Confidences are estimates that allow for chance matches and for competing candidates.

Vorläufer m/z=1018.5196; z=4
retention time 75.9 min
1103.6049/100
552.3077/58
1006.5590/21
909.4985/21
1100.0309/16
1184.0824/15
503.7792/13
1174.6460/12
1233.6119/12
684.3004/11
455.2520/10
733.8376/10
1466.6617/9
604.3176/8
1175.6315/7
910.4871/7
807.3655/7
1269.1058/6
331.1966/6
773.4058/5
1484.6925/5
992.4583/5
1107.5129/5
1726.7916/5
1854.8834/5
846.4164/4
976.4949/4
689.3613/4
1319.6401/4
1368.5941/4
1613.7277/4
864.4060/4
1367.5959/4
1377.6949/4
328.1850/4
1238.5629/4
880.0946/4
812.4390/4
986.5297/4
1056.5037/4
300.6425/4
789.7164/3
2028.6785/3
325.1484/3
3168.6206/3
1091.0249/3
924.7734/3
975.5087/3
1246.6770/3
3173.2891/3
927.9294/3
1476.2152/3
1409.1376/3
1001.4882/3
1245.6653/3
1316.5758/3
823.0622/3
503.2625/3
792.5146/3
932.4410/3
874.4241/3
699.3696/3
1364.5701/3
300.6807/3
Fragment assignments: 331.1966 -> y3 | 812.4390 -> y8 | 909.4985 -> y9 | 455.2520 -> y9 2+ | 1006.5590 -> y10 | 503.7792 -> y10 2+ | 1103.6049 -> y11 | 552.3077 -> y11 2+ | 1174.6460 -> y12 | 1245.6653 -> y13 | 503.2625 -> b4 | 604.3176 -> b5 | 976.4949 -> b9 | 1107.5129 -> b10 | 1238.5629 -> b11 | 1367.5959 -> b12 | 684.3004 -> b12 2+ | 1466.6617 -> b13 | 733.8376 -> b13 2+ | 1613.7277 -> b14 | 807.3655 -> b14 2+ | 1726.7916 -> b15 | 1854.8834 -> b16 | 927.9294 -> b16 2+ | 992.4583 -> b17 2+ | 1056.5037 -> b18 2+ | 1100.0309 -> b19 2+ | 1184.0824 -> b21 2+ | 789.7164 -> b21 3+ | 1233.6119 -> b22 2+ | 1269.1058 -> b23 2+ | 846.4164 -> b23 3+ | 1319.6401 -> b24 2+ | 880.0946 -> b24 3+ | 1484.6925 -> b28 2+ | 1091.0249 -> b19-H2O 2+ | 1476.2152 -> b28-NH3 2+ | 1246.6770 -> y13 isotope | 1368.5941 -> b12 isotope
Match: RQAFTPSSTMMEVFLQEKSPAVATSTAAPPPPSSPLPSK, high
Modified residues: none
Theoretical neutral mass: 4070.0493 Da
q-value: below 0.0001
Protein's organism: Homo sapiens
Precursor neutral mass: 4070.049 Da
Order not shown by the fragments: R1-F4, P6-T9, P20-A21, S25-T26, P32-L36, P37-K39

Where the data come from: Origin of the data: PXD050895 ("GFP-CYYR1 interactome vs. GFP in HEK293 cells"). Origin (species): Homo sapiens. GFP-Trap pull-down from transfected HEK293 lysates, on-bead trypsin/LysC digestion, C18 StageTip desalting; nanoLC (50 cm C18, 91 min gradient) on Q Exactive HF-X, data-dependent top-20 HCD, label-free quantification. Sample conditions: strain: HEK293; material: cell lysate; extract: GFP-Trap affinity pull-down. The digestion used trypsin. MS instrument: Q Exactive HF-X | fragmentation: HCD.